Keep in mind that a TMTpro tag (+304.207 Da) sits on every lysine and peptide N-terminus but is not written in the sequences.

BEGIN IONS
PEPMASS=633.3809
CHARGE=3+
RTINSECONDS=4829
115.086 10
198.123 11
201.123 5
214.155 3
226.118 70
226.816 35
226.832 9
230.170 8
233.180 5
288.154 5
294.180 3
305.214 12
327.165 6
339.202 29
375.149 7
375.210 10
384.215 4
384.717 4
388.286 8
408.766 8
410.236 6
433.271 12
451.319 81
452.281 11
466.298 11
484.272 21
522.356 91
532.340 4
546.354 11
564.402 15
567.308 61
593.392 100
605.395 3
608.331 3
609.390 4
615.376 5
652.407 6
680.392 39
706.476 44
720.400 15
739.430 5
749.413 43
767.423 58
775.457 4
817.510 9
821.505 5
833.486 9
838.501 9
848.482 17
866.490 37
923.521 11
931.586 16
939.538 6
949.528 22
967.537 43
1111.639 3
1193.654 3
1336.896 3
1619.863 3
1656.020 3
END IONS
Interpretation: FDISVTPQLAAK (99%)
PTMs: only the fixed ones; Theoretical neutral mass: 1897.1170 Da; Mass error: +2.0 ppm; Cleavages seen: 10 of 11; Observed mass: 1897.121 Da; Order not shown by the fragments: P7-Q8
Assigned peaks: {"int. PQ-CO": 198.123, "int. IS": 201.123, "int. PQ": 226.118, "int. SVT": 288.154, "whole tag": 305.214, "int. TPQ": 327.165, "int. PQL": 339.202, "int. PQLA": 410.236, "y(1)": 451.319, "b(1)": 452.281, "y(6) 2+": 466.298, "y(2)": 522.356, "b(2)": 567.308, "y(3)": 593.392, "b(3)": 680.392, "y(4)": 706.476, "a(4)": 739.430, "b(4)-H2O": 749.413, "b(4)": 767.423, "y(5)-NH3": 817.510, "a(5)": 838.501, "b(5)-H2O": 848.482, "b(5)": 866.490, "y(6)": 931.586, "a(6)": 939.538, "b(6)-H2O": 949.528, "b(6)": 967.537}

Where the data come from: Protease used: trypsin. Instrument used: Orbitrap Fusion Lumos.